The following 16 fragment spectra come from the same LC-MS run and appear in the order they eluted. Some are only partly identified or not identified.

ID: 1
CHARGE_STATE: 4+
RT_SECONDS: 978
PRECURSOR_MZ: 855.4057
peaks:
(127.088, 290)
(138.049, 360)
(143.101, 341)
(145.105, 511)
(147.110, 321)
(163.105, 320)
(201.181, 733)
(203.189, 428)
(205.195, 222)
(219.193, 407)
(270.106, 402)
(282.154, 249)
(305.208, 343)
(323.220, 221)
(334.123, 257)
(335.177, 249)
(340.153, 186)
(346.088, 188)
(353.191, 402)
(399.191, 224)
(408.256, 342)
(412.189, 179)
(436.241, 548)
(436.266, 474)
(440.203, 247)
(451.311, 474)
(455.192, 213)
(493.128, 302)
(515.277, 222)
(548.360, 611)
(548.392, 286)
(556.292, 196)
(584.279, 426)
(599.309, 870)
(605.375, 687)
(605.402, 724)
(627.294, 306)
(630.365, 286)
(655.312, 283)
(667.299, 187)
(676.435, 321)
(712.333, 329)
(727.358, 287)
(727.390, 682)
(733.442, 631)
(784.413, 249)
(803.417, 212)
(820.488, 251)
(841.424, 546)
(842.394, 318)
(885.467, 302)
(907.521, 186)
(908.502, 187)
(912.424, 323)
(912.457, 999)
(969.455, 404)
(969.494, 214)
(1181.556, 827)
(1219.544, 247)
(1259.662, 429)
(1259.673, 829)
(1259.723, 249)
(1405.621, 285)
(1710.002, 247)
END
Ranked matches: {"(itraq8)-MYQGGAGPDMGAGAM(ox)DDDVPPSASSGAGPK(itraq8)": "possible", "(itraq8)-MYQGGAGPDM(ox)GAGAMDDDVPPSASSGAGPK(itraq8)": "possible"}
Localization is not certain.
Source protein: Heat shock cognate 70 kDa protein (Ahy_A04g017192, A0A445DA84)
What each peak is, assuming the first:
- 346.088: int(DDD)
- 408.256: a1
- 451.311: y1
- 493.128: int(M(ox)DDD)
- 548.360: y2
- 599.309: b2
- 605.402: y3
- 676.435: y4
- 733.442: y5
- 820.488: y6
- 841.424: b5
- 907.521: y7
- 912.457: b6
- 969.494: b7
- 1181.556: b9
- 1259.673: y11

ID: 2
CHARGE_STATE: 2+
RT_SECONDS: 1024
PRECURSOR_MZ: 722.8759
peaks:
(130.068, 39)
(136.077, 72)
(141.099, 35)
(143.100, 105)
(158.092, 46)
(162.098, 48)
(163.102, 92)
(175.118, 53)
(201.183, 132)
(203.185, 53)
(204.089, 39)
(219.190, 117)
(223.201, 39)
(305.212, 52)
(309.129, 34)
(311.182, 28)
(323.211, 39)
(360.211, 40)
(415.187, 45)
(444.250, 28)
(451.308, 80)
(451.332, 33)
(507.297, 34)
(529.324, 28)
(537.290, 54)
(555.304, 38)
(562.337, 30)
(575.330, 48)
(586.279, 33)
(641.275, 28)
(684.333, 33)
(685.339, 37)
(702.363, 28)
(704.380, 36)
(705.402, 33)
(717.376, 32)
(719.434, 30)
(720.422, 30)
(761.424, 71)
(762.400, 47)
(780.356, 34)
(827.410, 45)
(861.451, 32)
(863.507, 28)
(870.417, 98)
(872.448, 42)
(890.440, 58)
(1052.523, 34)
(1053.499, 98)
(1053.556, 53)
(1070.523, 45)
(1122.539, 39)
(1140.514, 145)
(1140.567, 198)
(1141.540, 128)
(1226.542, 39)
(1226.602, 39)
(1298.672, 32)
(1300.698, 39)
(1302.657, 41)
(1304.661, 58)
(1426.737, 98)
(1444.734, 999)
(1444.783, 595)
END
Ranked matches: {"(itraq8)-SYEGEISSLR": "probable"}
PTMs: an iTRAQ 8-plex tag on the N-terminus
Elemental formula: C55[13C]7H101N16[15N]O22
What each peak is:
- 136.077: Y immonium
- 158.092: y1-NH3
- 175.118: y1
- 305.212: tag ion
- 444.250: y4-H2O
- 537.290: b2-H2O
- 555.304: b2
- 684.333: b3
- 704.380: y6
- 761.424: y7
- 870.417: b5
- 872.448: y8-H2O
- 890.440: y8
- 1052.523: b7-H2O
- 1053.499: y9
- 1070.523: b7

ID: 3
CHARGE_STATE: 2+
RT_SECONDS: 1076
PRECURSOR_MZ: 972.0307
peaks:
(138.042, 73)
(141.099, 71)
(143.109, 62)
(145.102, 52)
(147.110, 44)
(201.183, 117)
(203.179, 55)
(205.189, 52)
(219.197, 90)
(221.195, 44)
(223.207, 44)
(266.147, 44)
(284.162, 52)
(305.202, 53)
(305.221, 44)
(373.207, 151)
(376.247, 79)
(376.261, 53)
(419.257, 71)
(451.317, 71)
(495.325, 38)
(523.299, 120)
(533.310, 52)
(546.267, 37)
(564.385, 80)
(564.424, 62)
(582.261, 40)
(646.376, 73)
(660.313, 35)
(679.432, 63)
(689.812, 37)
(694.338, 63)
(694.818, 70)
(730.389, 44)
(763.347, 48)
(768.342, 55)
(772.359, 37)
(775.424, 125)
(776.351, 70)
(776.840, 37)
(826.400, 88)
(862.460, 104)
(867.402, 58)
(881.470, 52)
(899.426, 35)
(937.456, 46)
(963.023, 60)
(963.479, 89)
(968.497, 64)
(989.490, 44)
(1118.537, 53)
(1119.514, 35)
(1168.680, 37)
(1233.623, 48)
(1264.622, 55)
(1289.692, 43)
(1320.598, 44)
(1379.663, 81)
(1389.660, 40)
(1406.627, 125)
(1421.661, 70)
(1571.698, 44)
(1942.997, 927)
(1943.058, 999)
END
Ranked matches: {"(itraq8)-NNLESISSDDLK(itraq8)": "probable"}
PTMs: an iTRAQ 8-plex tag on the N-terminus and an iTRAQ 8-plex tag on K12
Elemental formula: C68[13C]14H139N21[15N]2O30
Source protein: Histidine--tRNA ligase, cytoplasmic (Ahy_A04g021479, A0A445DKF6)
What each peak is:
- 419.257: b1
- 451.317: y1
- 646.376: b3
- 679.432: y3
- 775.424: b4
- 862.460: b5
- 963.023: parent-H2O++
- 1264.622: b9
- 1379.663: b10
- 1943.058: parent

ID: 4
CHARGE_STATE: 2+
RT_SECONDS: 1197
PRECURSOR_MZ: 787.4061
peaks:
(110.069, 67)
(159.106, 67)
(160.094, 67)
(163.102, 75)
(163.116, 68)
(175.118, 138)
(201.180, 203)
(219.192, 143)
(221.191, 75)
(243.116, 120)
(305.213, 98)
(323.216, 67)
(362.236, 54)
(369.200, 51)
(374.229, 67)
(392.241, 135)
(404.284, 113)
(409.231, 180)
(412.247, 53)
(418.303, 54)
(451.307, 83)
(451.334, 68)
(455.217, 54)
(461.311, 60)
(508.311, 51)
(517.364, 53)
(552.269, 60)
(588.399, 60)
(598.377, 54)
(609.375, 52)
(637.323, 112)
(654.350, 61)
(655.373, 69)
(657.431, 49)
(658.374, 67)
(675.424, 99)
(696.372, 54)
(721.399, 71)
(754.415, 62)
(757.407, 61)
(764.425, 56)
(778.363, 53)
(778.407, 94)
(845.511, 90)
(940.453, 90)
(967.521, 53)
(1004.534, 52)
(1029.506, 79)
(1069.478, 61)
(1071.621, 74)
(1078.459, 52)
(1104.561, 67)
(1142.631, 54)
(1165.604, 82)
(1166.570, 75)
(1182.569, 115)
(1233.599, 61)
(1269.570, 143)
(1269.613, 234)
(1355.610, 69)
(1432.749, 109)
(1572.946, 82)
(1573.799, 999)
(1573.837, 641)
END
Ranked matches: {"(itraq8)-SIESSELDFSR": "probable"}
PTMs: an iTRAQ 8-plex tag on the N-terminus
Elemental formula: C60[13C]7H108N17[15N]O25
Source protein: W2 domain-containing protein (Ahy_A09g043915, A0A445BJG7)
What each peak is:
- 175.118: y1
- 305.213: tag ion
- 392.241: b1
- 637.323: y5
- 721.399: b4
- 778.407: parent-H2O++
- 940.453: y8
- 1069.478: y9
- 1165.604: b8
- 1182.569: y10
- 1573.799: parent

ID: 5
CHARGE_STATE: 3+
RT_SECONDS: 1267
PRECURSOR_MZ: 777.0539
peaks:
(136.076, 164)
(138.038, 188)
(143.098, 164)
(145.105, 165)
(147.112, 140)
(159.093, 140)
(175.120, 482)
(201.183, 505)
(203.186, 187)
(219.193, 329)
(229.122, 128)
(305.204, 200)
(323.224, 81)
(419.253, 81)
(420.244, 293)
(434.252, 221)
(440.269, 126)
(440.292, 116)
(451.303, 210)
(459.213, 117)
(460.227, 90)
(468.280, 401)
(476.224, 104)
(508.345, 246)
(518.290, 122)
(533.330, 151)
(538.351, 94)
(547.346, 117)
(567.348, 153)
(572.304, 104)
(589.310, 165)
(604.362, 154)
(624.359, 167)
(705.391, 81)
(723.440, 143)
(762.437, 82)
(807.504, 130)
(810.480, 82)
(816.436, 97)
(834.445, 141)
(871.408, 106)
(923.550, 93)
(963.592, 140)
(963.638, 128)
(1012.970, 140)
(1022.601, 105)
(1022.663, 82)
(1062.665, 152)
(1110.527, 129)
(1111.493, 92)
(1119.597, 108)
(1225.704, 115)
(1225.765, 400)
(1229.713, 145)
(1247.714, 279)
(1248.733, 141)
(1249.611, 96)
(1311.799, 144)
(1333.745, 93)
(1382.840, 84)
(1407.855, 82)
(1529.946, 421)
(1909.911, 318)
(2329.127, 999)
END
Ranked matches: {"(itraq8)-DIATENRDTQYELWDR": "confident"}
PTMs: an iTRAQ 8-plex tag on the N-terminus
Elemental formula: C93[13C]7H153N28[15N]O35
What each peak is:
- 136.076: Y immonium
- 159.093: W immonium
- 175.120: y1
- 420.244: b1
- 476.224: y3
- 533.330: b2
- 589.310: y4
- 604.362: b3
- 816.436: b5-H2O
- 834.445: b5
- 1110.527: y8
- 1909.911: y15

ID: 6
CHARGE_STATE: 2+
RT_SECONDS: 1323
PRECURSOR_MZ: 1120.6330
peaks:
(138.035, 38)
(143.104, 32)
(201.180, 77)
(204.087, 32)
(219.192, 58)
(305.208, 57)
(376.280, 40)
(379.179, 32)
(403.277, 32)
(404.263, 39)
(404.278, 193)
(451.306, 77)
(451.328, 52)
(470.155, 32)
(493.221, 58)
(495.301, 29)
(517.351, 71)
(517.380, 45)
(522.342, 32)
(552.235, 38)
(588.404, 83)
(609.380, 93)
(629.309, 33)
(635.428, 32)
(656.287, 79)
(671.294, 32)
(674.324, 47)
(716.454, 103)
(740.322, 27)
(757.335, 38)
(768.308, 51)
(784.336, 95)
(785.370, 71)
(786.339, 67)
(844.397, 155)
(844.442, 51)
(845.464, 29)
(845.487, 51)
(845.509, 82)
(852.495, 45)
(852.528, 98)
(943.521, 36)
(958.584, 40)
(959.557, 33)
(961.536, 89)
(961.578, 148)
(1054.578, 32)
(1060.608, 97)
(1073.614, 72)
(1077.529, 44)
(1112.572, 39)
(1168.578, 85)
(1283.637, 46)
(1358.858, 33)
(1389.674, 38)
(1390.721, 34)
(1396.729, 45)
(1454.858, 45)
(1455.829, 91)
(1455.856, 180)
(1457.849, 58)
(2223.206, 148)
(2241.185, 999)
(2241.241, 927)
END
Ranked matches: {"(itraq8)-VIAQEIDNSNGSVSAK(itraq8)": "probable"}
PTMs: an iTRAQ 8-plex tag on the N-terminus and an iTRAQ 8-plex tag on K16
Elemental formula: C81[13C]14H162N26[15N]2O33
What each peak is:
- 305.208: tag ion
- 376.280: a1
- 404.278: b1
- 588.404: b3
- 609.380: y3
- 716.454: b4
- 845.509: b5
- 852.495: y6
- 958.584: b6
- 1073.614: b7

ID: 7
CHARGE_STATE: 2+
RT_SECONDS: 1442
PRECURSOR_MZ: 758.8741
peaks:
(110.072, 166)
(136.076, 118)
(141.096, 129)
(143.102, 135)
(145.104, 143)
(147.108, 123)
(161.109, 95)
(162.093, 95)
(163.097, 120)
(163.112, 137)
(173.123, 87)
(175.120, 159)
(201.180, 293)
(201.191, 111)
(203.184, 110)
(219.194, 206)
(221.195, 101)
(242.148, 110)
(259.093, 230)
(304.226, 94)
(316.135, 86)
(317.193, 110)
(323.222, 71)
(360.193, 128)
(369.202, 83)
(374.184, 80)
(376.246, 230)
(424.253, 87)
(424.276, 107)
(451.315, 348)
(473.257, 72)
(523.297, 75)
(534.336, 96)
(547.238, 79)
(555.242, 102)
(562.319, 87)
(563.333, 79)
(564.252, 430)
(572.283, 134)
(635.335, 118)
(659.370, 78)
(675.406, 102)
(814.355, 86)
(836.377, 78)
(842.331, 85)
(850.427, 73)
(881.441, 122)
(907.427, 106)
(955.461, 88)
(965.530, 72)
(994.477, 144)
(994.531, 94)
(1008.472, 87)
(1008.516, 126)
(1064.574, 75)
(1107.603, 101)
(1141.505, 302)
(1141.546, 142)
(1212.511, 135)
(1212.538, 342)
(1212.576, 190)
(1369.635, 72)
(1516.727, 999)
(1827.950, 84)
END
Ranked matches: {"(itraq8)-AWLYDNMGSR": "confident"}
PTMs: an iTRAQ 8-plex tag on the N-terminus
Elemental formula: C60[13C]7H101N18[15N]O19S
What each peak is:
- 136.076: Y immonium
- 175.120: y1
- 376.246: b1
- 534.336: a2
- 547.238: y5-NH3
- 562.319: b2
- 564.252: y5
- 675.406: b3
- 842.331: y7
- 1141.505: y9

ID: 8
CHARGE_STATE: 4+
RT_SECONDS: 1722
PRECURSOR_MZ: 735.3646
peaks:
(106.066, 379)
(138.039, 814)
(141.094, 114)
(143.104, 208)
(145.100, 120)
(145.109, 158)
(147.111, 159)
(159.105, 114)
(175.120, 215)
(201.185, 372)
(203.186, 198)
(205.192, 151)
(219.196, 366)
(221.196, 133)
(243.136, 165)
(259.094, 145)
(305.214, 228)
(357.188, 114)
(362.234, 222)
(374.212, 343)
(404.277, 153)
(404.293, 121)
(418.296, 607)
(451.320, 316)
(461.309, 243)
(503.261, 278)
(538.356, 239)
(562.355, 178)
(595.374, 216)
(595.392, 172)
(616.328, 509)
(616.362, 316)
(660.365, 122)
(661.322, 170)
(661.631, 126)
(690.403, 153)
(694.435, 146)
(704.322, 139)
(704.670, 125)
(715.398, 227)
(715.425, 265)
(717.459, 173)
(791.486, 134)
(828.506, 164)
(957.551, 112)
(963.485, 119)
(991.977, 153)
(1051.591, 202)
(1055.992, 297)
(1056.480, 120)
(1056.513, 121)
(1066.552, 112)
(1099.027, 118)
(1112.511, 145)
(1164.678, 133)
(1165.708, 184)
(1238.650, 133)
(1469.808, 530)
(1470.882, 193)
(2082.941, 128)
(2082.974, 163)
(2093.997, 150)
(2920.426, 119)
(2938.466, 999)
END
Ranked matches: {"(itraq8)-LRPESYRDEWDDDELVLEAQR": "probable"}
PTMs: an iTRAQ 8-plex tag on the N-terminus
Elemental formula: C120[13C]7H196N35[15N]O44
What each peak is:
- 175.120: y1
- 305.214: tag ion
- 357.188: y3-NH3
- 374.212: y3
- 418.296: b1
- 503.261: y4
- 661.322: b13+++
- 704.322: b14+++
- 715.398: y6
- 828.506: y7
- 957.551: y8
- 1055.992: b14++
- 1112.511: b15++
- 2938.466: parent

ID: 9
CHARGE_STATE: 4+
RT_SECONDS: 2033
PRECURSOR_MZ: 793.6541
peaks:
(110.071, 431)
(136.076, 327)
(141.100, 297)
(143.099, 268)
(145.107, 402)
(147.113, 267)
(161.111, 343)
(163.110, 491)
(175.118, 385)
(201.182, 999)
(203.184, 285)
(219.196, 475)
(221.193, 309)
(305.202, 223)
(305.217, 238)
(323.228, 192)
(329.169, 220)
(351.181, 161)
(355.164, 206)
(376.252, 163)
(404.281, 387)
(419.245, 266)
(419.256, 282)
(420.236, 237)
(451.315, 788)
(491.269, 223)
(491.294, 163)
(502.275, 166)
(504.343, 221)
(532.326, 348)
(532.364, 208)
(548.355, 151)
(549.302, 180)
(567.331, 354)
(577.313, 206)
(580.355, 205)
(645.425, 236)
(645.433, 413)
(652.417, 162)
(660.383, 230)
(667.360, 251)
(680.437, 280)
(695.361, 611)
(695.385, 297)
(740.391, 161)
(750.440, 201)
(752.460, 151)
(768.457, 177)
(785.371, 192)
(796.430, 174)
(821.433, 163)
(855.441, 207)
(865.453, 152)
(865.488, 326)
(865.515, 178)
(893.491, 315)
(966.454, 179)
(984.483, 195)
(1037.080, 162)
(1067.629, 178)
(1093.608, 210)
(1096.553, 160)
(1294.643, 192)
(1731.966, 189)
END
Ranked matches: {"(itraq8)-ADGFVVQTGDPEGPAEGFIDPSTEK(itraq8)": "probable"}
PTMs: an iTRAQ 8-plex tag on the N-terminus and an iTRAQ 8-plex tag on K25
Elemental formula: C126[13C]14H215N33[15N]2O48
What each peak is:
- 376.252: b1
- 451.315: y1
- 491.269: b2
- 580.355: y2
- 695.361: b4
- 740.391: y11-H2O++
- 750.440: y4-H2O
- 865.488: y5
- 893.491: b6
- 1093.608: y7
- 1294.643: b10

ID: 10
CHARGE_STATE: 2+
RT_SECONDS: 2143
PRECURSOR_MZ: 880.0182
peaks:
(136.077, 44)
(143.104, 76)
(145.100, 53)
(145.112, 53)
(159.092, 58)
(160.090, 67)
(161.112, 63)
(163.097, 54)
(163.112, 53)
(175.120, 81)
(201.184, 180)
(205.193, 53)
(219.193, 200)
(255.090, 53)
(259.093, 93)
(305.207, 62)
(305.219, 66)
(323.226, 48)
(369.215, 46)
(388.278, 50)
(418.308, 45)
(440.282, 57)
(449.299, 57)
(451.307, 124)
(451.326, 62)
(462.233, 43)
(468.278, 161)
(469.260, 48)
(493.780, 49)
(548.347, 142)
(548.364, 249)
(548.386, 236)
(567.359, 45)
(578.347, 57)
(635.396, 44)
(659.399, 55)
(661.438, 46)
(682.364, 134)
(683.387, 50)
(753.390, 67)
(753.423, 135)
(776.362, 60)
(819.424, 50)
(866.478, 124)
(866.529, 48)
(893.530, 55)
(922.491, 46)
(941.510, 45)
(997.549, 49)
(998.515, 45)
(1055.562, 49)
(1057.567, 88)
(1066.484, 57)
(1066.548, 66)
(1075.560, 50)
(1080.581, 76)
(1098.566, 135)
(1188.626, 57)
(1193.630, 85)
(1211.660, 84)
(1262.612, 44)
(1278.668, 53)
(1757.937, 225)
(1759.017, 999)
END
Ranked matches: {"(itraq8)-YVDAIMTIPK(itraq8)": "confident"}
PTMs: an iTRAQ 8-plex tag on the N-terminus and an iTRAQ 8-plex tag on K10
Elemental formula: C67[13C]14H135N17[15N]2O21S
Source protein: UDP-arabinopyranose mutase (Ahy_A04g017468, A0A445DB36)
What each peak is:
- 136.077: Y immonium
- 440.282: a1
- 451.326: y1
- 468.278: b1
- 548.364: y2
- 661.438: y3
- 682.364: b3
- 753.423: b4
- 866.478: b5
- 893.530: y5
- 997.549: b6
- 1080.581: b7-H2O
- 1098.566: b7
- 1193.630: b8-H2O
- 1211.660: b8
- 1759.017: parent

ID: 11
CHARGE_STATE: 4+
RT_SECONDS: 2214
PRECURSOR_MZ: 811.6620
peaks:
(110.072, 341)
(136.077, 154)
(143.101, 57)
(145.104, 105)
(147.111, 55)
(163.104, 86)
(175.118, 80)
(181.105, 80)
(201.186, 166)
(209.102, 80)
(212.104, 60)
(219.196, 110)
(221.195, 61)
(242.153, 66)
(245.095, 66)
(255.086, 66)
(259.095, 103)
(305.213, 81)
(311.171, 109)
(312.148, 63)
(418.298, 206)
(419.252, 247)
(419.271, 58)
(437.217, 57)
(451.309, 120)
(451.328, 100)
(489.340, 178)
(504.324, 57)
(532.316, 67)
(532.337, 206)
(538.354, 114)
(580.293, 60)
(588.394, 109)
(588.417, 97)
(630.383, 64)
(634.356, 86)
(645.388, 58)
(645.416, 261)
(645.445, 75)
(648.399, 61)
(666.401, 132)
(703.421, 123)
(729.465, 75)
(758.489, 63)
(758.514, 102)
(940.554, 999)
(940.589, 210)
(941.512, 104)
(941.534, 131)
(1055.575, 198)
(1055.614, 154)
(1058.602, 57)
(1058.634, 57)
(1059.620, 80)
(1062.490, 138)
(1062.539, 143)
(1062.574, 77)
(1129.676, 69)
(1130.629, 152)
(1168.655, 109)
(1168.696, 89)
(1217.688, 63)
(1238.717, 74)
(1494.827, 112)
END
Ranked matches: {"(itraq8)-LAVDEDDPLAGNYGDIPM(ox)EELQSK(itraq8)": "probable"}
PTMs: an iTRAQ 8-plex tag on the N-terminus, oxidation on M18 and an iTRAQ 8-plex tag on K24
Elemental formula: C126[13C]14H223N33[15N]2O50S
What each peak is:
- 136.077: Y immonium
- 305.213: tag ion
- 418.298: b1
- 489.340: b2
- 538.354: y2
- 588.394: b3
- 648.399: y3-H2O
- 666.401: y3
- 703.421: b4
- 1062.539: b7
Further peaks fit a co-eluting peptide: (itraq8)-NLILQGDAHIDPNVLQLTR (3+), giving y1 175.118, b2 532.337, y6 729.465, b4 758.514, y8 940.554, b11 1494.827

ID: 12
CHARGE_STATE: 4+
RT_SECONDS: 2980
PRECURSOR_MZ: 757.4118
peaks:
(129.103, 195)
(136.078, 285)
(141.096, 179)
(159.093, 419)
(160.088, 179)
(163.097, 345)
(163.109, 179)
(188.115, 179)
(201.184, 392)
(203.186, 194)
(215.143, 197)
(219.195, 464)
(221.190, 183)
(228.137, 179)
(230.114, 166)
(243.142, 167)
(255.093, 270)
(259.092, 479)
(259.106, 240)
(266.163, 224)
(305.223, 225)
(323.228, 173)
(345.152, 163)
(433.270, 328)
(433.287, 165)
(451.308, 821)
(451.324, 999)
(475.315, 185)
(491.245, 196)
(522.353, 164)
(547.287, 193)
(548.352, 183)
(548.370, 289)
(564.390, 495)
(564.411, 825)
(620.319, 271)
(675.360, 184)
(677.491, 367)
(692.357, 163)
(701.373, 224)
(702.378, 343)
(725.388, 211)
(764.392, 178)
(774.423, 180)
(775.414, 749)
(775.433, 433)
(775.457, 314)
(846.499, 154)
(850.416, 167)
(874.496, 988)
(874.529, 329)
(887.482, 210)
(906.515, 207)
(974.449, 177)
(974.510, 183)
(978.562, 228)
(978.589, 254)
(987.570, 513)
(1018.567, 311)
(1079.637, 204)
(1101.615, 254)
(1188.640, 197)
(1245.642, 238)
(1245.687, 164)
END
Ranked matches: {"(itraq8)-QNIDVLNSGFGVVASAATGDEILK(itraq8)": "confident"}
PTMs: an iTRAQ 8-plex tag on the N-terminus and an iTRAQ 8-plex tag on K24
Elemental formula: C119[13C]14H220N34[15N]2O43
What each peak is:
- 230.114: int(ASA)
- 259.106: int(NSG)
- 433.270: b1
- 451.324: y1
- 564.411: y2
- 677.491: y3
- 775.433: b4
- 874.496: b5
- 978.589: y6
- 987.570: b6
- 1079.637: y7
- 1101.615: b7
- 1188.640: b8
- 1245.687: b9

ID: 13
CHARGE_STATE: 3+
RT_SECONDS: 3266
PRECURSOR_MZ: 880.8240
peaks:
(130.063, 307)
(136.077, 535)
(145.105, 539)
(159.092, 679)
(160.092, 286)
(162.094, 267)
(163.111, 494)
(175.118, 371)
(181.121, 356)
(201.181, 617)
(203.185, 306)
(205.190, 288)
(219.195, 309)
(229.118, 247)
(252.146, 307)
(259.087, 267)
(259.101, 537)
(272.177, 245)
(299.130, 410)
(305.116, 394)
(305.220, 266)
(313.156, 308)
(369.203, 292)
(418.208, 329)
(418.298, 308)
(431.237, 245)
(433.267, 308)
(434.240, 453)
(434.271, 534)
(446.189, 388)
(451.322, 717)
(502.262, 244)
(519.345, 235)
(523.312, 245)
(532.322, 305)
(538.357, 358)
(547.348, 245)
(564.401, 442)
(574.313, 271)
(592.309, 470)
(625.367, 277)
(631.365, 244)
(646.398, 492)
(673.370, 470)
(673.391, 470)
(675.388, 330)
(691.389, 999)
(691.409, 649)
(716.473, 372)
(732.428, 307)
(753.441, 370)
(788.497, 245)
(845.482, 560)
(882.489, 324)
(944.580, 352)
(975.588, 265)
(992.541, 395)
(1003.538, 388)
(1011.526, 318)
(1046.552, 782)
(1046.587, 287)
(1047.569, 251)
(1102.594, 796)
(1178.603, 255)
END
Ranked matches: {"(itraq8)-EASVPSQVLMGILEEGASSK(itraq8)": "probable"}
PTMs: an iTRAQ 8-plex tag on the N-terminus and an iTRAQ 8-plex tag on K20
Elemental formula: C100[13C]14H194N28[15N]2O38S
What each peak is:
- 451.322: y1
- 538.357: y2
- 574.313: b3-H2O
- 673.391: b4-H2O
- 691.389: b4
- 753.441: y5
- 882.489: y6
- 1003.538: b7
- 1011.526: y7
- 1102.594: b8

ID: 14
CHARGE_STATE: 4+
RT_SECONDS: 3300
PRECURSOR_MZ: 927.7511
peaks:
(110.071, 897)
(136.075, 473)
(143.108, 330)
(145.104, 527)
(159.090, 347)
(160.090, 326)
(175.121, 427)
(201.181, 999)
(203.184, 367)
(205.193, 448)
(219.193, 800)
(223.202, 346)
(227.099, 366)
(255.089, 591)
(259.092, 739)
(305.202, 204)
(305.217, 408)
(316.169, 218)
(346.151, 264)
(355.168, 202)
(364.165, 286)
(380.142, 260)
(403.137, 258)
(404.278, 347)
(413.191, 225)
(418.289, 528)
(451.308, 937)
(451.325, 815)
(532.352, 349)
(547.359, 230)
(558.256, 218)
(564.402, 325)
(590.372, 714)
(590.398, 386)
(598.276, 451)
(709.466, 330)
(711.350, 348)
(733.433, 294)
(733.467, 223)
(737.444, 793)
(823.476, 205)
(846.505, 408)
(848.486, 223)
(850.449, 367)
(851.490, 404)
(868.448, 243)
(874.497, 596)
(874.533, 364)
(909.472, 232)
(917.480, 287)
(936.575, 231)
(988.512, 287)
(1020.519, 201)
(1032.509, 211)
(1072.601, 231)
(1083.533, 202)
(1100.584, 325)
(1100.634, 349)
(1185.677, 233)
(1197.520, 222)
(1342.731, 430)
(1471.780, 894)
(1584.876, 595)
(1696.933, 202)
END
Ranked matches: {"(itraq8)-LTAFHPEIEELLYSSVENEEHIC(cam)VLK(itraq8)": "probable"}
PTMs: an iTRAQ 8-plex tag on the N-terminus, carbamidomethylation on C23 and an iTRAQ 8-plex tag on K26
Elemental formula: C153[13C]14H263N39[15N]2O51S
What each peak is:
- 110.071: H immonium
- 136.075: Y immonium
- 418.289: b1
- 451.325: y1
- 564.402: y2
- 590.372: b3
- 711.350: int(PEIEEL)
- 737.444: b4
- 846.505: a5
- 874.497: b5
- 936.575: y5
- 1072.601: a7
- 1100.584: b7
- 1185.677: y7-NH3
- 1342.731: b9
- 1471.780: b10
- 1584.876: b11

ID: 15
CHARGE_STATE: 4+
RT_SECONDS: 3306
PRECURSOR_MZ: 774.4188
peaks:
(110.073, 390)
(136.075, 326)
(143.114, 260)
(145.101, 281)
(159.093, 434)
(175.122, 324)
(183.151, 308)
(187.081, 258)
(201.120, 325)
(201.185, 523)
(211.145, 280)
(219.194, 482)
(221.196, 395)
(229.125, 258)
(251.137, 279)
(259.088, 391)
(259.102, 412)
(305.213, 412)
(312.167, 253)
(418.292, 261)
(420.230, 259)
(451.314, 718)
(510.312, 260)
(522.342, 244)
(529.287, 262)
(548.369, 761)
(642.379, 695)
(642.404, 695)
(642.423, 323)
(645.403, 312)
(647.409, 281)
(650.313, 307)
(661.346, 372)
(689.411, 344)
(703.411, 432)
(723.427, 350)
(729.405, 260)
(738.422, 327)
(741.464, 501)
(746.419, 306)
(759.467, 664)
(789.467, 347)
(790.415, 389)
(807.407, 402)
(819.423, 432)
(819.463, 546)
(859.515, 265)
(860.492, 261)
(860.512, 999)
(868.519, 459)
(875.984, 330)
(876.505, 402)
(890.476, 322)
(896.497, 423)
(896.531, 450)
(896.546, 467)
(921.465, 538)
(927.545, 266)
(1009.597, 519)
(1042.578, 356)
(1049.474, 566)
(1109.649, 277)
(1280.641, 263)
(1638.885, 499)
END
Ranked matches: {"(itraq8)-IVQNHIPIWIFSGDQDSVVPLLGSR": "probable"}
PTMs: an iTRAQ 8-plex tag on the N-terminus
Elemental formula: C135[13C]7H224N37[15N]O39
What each peak is:
- 110.073: H immonium
- 159.093: W immonium
- 175.122: y1
- 305.213: tag ion
- 418.292: b1
- 642.404: y6
- 703.411: b9++
- 741.464: y7
- 759.467: b4
- 896.531: b5
- 927.545: y9
- 1009.597: b6
- 1042.578: y10

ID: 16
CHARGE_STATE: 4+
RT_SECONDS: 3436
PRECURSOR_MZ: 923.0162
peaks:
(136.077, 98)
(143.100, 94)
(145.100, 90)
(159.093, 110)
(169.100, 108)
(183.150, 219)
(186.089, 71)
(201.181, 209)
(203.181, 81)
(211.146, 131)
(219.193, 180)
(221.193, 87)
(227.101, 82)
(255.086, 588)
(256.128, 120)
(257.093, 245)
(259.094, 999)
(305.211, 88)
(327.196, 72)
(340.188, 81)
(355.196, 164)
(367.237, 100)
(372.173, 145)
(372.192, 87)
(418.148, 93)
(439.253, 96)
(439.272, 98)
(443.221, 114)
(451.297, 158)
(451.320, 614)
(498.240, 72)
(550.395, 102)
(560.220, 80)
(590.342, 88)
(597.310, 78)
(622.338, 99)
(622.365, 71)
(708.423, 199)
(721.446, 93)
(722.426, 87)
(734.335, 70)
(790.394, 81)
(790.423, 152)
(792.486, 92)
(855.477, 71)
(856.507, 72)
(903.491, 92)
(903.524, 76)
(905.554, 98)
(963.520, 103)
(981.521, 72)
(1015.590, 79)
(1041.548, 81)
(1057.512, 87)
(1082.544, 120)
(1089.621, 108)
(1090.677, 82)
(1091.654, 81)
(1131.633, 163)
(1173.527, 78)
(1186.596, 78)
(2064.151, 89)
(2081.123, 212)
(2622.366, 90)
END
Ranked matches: {"(itraq8)-GLDAELLDLSWNK(itraq8)LEGDGSVLFGAEK(itraq8)": "probable"}
PTMs: an iTRAQ 8-plex tag on the N-terminus, an iTRAQ 8-plex tag on K13 and an iTRAQ 8-plex tag on K26
Elemental formula: C145[13C]21H266N39[15N]3O51
What each peak is:
- 159.093: W immonium
- 305.211: tag ion
- 451.320: y1
- 590.342: b3
- 708.423: y4
- 790.423: b5
- 855.477: y5
- 903.524: b6
- 1131.633: b8
- 2064.151: b13
- 2622.366: b19

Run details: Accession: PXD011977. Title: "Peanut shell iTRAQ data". The sample originates from Arachis hypogaea. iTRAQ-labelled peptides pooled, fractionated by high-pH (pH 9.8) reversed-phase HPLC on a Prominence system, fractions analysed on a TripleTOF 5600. Experimental condition: run type: fraction series; material: shell; extract: high-pH reversed-phase peptide fraction; itraq channels: mixed treatment conditions. Protease: trypsin. Tandem mass spectra were obtained on TripleTOF 5600.